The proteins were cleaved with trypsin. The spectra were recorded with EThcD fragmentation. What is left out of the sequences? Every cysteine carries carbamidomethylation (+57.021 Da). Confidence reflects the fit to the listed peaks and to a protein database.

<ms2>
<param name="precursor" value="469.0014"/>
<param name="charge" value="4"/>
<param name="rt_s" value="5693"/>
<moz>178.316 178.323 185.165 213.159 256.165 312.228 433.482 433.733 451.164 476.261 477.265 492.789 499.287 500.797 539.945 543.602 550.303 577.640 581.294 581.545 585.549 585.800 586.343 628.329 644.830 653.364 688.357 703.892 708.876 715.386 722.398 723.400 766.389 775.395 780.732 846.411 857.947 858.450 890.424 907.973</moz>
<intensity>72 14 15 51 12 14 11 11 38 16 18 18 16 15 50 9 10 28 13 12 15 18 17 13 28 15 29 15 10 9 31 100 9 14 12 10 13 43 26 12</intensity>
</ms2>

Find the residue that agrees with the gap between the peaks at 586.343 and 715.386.
The two peaks differ by 129.043; this matches glutamate (E), residue mass 129.043.

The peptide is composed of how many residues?
Peptide length = 16 residues.

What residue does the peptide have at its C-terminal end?
That is arginine (R).

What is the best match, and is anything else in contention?
1. AALPEEFDRIEKDLAR (prob. 0.99)

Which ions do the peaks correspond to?
539.945: y13^3
858.450: c15^2
688.357: z11^2
577.640: y14^3
644.830: c11^2
890.424: c8
492.789: z8^2
586.343: z5
499.287: c5
500.797: y8^2
775.395: c7
628.329: c6
857.947: z14^2
256.165: b3
433.733: y14^4 13C
433.482: y14^4
550.303: z9^2
708.876: c12^2
715.386: z6
766.389: c13^2